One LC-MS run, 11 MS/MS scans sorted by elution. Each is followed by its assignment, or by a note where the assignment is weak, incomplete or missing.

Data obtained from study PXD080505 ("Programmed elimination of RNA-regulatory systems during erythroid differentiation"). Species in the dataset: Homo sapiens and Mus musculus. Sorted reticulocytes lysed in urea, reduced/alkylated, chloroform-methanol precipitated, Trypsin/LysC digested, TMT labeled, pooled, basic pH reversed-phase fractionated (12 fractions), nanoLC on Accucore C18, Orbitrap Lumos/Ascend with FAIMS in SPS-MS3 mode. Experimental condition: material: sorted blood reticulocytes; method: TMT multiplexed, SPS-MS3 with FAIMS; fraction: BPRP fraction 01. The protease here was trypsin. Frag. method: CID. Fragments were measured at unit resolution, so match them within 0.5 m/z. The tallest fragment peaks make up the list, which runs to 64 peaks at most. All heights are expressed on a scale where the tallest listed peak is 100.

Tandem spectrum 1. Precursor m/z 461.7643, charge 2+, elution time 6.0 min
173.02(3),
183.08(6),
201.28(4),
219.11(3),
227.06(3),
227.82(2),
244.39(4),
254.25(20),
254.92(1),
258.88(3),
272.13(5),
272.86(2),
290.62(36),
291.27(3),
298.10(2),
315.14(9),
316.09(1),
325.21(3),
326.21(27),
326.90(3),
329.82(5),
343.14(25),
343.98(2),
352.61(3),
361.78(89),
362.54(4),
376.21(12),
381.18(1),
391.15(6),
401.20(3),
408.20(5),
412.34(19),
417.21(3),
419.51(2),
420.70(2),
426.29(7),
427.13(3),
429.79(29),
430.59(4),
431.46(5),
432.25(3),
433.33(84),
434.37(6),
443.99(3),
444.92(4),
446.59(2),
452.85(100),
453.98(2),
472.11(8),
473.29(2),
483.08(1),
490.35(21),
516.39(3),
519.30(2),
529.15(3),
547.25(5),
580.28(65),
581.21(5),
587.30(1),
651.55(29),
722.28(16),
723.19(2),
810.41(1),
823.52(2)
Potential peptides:
1) VTAAM[Oxidation]GK[TMT6plex] 0.99
Chemical formula: C36[13C]4H72N9[15N]O12S; Intensity explained: 72%; Bonds covered: 6 of 6; Protein match: Large ribosomal subunit protein eL27 (RPL27, P61353)
Fragment matches: 452.85 [prec-H2O²⁺], 361.78 [y5²⁺], 433.33 [y2], 580.28 [y3], 326.21 [y4²⁺], 343.14 [b4], 490.35 [b5], 254.25 [b3-H2O], 412.34 [y6²⁺], 722.28 [y5], 376.21 [y1], 315.14 [a4], 472.11 [b5-H2O], 183.08 [b2-H2O], 434.37 [y2+i], 272.13 [b3], 547.25 [b6], 581.21 [y3+i], 325.21 [b4-H2O], 529.15 [b6-H2O], 173.02 [a2], 723.19 [y5+i], 473.29 [b5-H2O+i]

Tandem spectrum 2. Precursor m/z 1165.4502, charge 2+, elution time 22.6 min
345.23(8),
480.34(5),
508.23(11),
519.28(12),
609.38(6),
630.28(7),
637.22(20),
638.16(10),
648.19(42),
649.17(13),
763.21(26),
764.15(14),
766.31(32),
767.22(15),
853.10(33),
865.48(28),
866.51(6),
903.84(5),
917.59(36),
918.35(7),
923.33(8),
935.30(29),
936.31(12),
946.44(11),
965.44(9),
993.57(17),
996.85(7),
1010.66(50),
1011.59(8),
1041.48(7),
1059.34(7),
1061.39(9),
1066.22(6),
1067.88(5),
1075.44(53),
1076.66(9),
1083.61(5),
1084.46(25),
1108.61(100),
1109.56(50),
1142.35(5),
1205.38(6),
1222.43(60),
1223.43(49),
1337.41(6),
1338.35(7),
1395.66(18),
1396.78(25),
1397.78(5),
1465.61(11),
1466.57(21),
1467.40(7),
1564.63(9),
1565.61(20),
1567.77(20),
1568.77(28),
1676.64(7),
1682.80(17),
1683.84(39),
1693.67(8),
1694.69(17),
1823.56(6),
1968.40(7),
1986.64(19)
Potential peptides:
1) [TMT6plex]-DYEEVGADSAEGDDEGEEY and a sodium ion in place of a proton (+21.982 Da), position not fixed by the fragments 0.90
Protein match: Tubulin alpha-1C chain (Tuba1c, P68373)
Fragment matches: 1108.61 [b8], 1222.43 [y11], 1109.56 [b8+i], 1223.43 [y11+i], 648.19 [y5], 766.31 [b4], 935.30 [y8], 865.48 [b5], 763.21 [y6], 637.22 [b3], 1567.77 [b13], 1395.66 [b11], 993.57 [b7], 1682.80 [b14], 767.22 [b4+i], 764.15 [y6+i], 649.17 [y5+i], 936.31 [y8+i], 519.28 [y4], 1465.61 [y14], 508.23 [b2], 638.16 [b3+i], 1564.63 [y15], 965.44 [a7], 1693.67 [y16], 345.23 [b1], 630.28 [y5-H2O], 609.38 [a3], 866.51 [b5+i], 1337.41 [y12], 480.34 [a2]

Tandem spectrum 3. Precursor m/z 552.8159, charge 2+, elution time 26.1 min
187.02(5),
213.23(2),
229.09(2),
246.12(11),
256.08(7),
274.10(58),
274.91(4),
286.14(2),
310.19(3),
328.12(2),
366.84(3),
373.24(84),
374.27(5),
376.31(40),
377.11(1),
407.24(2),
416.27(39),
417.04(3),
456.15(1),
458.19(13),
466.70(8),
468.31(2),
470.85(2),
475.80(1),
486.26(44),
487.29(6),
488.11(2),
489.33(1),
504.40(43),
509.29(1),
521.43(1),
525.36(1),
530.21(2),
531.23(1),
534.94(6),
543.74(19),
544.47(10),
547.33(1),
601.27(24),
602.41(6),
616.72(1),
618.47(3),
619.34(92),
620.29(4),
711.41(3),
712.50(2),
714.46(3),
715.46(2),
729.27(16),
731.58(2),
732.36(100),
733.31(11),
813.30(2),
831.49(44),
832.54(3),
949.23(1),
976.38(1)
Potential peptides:
1) SWVIDQK[TMT6plex] 0.99
Chemical formula: C48[13C]4H82N11[15N]O14; Intensity explained: 88%; Bonds covered: 5 of 6
Fragment matches: 732.36 [y4], 619.34 [y3], 373.24 [b3], 274.10 [b2], 831.49 [y5], 486.26 [b4], 504.40 [y2], 376.31 [y1], 416.27 [y5²⁺], 601.27 [b5], 543.74 [prec-H2O²⁺], 729.27 [b6], 458.19 [a4], 246.12 [a2], 733.31 [y4+i], 256.08 [b2-H2O], 374.27 [b3+i], 620.29 [y3+i], 711.41 [b6-H2O], 832.54 [y5+i], 714.46 [y4-H2O], 366.84 [y4²⁺], 468.31 [b4-H2O], 712.50 [b6-H2O+i], 377.11 [y1+i]

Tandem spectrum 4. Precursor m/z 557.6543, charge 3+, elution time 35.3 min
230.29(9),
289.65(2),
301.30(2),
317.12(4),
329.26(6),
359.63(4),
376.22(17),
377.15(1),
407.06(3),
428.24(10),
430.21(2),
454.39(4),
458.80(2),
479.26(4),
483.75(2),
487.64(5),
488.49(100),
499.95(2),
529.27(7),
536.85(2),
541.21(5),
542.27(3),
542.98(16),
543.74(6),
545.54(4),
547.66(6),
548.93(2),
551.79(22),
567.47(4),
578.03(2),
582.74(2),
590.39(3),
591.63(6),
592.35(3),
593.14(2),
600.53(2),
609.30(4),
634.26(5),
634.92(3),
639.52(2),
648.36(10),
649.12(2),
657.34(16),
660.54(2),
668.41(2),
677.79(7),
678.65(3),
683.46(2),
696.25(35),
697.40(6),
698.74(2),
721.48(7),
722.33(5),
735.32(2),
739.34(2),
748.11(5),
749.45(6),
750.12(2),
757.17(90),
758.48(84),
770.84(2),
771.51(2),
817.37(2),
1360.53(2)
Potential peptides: none found

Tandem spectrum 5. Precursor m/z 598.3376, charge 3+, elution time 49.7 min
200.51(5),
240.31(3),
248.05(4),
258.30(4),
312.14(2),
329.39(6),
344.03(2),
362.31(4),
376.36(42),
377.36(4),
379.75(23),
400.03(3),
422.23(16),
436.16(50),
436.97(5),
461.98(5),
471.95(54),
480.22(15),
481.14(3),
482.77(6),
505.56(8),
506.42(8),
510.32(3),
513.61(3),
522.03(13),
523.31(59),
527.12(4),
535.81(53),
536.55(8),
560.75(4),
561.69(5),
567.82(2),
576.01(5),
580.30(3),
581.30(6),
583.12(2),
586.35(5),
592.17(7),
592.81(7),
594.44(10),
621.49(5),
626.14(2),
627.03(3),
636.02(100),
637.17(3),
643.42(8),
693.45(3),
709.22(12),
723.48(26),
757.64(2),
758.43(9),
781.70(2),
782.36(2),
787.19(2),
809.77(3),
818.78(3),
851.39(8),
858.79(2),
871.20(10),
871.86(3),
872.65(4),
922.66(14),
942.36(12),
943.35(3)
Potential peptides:
1) [TMT6plex]-LYHDIAQQ[Deamidated]AFK[TMT6plex] 0.98
Chemical formula: C78[13C]8H131N17[15N]2O22; Intensity explained: 70%; Bonds covered: 8 of 10
Fragment matches: 636.02 [b9²⁺], 523.31 [y2], 471.95 [b6²⁺], 535.81 [b7²⁺], 436.16 [b5²⁺], 376.36 [y1], 723.48 [y4], 379.75 [b4²⁺], 922.66 [y6], 709.22 [b10²⁺], 942.36 [b6], 594.44 [y3], 758.43 [b4], 643.42 [b3], 851.39 [y5], 576.01 [y8²⁺], 461.98 [y6²⁺], 377.36 [y1+i], 943.35 [b6+i]

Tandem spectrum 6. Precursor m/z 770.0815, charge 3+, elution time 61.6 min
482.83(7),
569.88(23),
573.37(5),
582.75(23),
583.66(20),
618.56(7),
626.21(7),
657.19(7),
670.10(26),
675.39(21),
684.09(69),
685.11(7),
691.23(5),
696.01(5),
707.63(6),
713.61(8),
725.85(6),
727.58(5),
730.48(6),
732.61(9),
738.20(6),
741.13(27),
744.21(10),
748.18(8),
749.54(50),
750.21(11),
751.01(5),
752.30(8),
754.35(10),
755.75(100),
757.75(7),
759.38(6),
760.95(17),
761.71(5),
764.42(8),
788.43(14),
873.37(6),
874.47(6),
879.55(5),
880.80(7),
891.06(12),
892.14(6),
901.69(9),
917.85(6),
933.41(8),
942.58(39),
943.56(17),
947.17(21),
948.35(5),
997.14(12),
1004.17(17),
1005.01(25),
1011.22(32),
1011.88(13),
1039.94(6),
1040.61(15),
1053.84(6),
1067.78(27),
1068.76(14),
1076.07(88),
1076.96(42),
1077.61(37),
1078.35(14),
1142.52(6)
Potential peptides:
1) [TMT6plex]-ASSSILINEAEPTTNIQIR and a sodium ion in place of a proton (+21.982 Da), position not fixed by the fragments 0.90
Protein match: NSFL1 cofactor p47 (Nsfl1c, Q9CZ44)
Fragment matches: 684.09 [b11²⁺], 942.58 [y8], 1011.22 [b17²⁺], 1067.78 [b18²⁺], 1005.01 [y18²⁺], 582.75 [y10²⁺], 675.39 [b5], 947.17 [b16²⁺], 943.56 [y8+i], 760.95 [y13²⁺], 788.43 [b6], 744.21 [y6], 732.61 [b12²⁺], 901.69 [b7]

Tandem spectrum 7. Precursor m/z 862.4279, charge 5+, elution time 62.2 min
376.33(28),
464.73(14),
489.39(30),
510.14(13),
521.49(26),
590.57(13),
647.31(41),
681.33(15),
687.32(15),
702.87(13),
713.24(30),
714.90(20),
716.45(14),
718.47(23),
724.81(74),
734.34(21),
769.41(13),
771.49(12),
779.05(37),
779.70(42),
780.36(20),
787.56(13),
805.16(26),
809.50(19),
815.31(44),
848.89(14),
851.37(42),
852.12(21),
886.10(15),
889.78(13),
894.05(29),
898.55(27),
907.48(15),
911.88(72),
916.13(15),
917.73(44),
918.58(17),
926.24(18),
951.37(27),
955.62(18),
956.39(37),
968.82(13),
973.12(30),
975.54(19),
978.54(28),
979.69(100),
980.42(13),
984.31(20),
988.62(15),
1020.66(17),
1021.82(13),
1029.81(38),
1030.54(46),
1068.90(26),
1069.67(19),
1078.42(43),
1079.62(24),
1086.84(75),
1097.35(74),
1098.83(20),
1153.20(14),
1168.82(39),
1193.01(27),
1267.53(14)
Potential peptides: no reliable match

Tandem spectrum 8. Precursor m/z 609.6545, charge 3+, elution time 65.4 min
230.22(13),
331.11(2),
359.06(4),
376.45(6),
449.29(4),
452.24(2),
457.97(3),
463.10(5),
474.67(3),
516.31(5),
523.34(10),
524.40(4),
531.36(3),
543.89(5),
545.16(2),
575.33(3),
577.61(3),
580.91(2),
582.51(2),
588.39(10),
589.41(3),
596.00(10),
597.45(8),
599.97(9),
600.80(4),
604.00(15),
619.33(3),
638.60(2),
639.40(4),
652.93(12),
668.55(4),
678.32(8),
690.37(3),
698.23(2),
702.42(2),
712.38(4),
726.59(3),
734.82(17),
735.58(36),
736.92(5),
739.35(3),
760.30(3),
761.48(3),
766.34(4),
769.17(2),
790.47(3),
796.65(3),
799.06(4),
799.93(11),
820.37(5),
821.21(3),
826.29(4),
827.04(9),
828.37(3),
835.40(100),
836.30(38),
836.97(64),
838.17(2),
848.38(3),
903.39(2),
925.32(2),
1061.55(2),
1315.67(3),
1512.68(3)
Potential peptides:
1) [TMT6plex]-EIFFHYSEFK[TMT6plex] plus a sodium ion in place of a proton (+21.982 Da), site not determined 0.90
Fragment matches: 734.82 [y9²⁺], 604.00 [prec-H2O³⁺], 652.93 [b8²⁺], 596.00 [y7-H2O²⁺], 523.34 [y2], 678.32 [y8²⁺], 376.45 [y1], 524.40 [y2+i], 359.06 [b1], 766.34 [b4], 531.36 [y6²⁺], 619.33 [b3], 1061.55 [y6], 452.24 [b5²⁺], 903.39 [b5]

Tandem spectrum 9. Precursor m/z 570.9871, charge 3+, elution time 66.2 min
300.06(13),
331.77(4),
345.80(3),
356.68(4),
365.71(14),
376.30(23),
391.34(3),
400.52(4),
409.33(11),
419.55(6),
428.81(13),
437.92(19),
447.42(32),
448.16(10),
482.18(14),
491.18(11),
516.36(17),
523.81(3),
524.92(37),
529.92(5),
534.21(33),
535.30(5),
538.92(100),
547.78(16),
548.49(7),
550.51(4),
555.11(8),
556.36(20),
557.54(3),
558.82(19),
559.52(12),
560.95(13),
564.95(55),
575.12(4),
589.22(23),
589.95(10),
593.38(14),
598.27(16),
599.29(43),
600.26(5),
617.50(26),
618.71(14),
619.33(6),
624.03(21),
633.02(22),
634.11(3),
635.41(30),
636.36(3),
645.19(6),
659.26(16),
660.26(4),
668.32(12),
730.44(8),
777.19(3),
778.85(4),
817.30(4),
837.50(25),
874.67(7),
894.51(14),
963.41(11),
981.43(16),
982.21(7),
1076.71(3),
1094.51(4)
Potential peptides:
1) [TMT6plex]-EFSPFGSIT[Dehydrated]SAK[TMT6plex] 0.65
2) [TMT6plex]-EFSPFGSITS[Dehydrated]AK[TMT6plex] 0.25
The fragments leave the site open.
Fragment matches for the leading candidate: 538.92 [b8-H2O²⁺], 564.95 [prec-H2O³⁺], 534.21 [y3], 447.42 [y2], 617.50 [y4], 837.50 [b5], 589.22 [b9²⁺], 376.30 [y1], 633.02 [b10²⁺], 624.03 [b10-H2O²⁺], 437.92 [y7²⁺], 516.36 [y3-H2O], 981.43 [b7], 547.78 [b8²⁺], 593.38 [b3], 894.51 [b6], 428.81 [y7-H2O²⁺], 409.33 [y6²⁺], 491.18 [b7²⁺], 730.44 [y5], 874.67 [y7], 535.30 [y3+i], 1094.51 [b8]

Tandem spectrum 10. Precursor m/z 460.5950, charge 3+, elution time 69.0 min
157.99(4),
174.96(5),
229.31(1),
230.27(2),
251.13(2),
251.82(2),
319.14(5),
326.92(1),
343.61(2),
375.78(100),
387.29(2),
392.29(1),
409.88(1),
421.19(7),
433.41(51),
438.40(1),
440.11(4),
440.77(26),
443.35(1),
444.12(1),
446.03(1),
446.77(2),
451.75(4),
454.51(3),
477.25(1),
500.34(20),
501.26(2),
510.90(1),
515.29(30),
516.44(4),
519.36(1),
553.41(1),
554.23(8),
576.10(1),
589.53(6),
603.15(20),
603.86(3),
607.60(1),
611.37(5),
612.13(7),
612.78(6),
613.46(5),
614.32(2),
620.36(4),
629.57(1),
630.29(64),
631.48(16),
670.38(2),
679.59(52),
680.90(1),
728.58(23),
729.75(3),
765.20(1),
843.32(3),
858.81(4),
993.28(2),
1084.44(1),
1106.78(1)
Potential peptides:
1) [TMT6plex]-LGDDIDLIVR + a sodium ion in place of a proton (+21.982 Da) (site open) 0.90
Fragment matches: 375.78 [y6²⁺], 630.29 [b4], 433.41 [y7²⁺], 515.29 [b3], 440.77 [b6²⁺], 603.15 [b9²⁺], 500.34 [y4], 631.48 [b4+i], 174.96 [y1], 319.14 [y5²⁺], 620.36 [y5-NH3], 516.44 [b3+i], 157.99 [y1-NH3], 501.26 [y4+i]

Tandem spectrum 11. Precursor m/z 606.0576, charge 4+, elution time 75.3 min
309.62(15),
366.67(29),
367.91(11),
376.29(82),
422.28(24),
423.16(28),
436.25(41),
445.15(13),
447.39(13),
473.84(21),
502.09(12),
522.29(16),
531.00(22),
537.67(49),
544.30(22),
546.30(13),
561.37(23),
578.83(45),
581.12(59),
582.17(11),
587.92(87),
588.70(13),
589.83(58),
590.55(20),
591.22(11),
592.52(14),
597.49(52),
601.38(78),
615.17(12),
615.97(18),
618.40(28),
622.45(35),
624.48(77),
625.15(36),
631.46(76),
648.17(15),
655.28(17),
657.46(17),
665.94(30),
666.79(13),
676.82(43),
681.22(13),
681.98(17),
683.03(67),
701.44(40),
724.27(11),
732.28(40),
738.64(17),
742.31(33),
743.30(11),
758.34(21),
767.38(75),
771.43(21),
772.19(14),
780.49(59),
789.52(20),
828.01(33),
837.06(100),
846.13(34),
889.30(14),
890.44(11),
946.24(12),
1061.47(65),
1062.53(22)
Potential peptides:
1) [TMT6plex]-YFDSFGDLS[Dehydrated]SASAIMGNAK[TMT6plex] 0.50
2) [TMT6plex]-YFDSFGDLSS[Dehydrated]ASAIMGNAK[TMT6plex] 0.25
3) [TMT6plex]-YFDSFGD[Dehydrated]LSSASAIMGNAK[TMT6plex] 0.10
The fragments leave the site open.
Fragment matches for the leading candidate: 837.06 [b14²⁺], 376.29 [y1], 624.48 [y11²⁺], 767.38 [y14²⁺], 1061.47 [b7], 780.49 [b13²⁺], 589.83 [y10²⁺], 701.44 [b11²⁺], 622.45 [b9²⁺], 828.01 [b14-H2O²⁺], 742.31 [b4], 665.94 [b10²⁺], 618.40 [y4], 561.37 [y3], 1062.53 [b7+i], 544.30 [y3-NH3], 771.43 [b13-H2O²⁺], 655.28 [b3], 738.64 [y13²⁺], 522.29 [b2-H2O], 889.30 [b5], 546.30 [y9²⁺], 681.22 [y12²⁺], 447.39 [y2], 743.30 [b4+i], 724.27 [b4-H2O]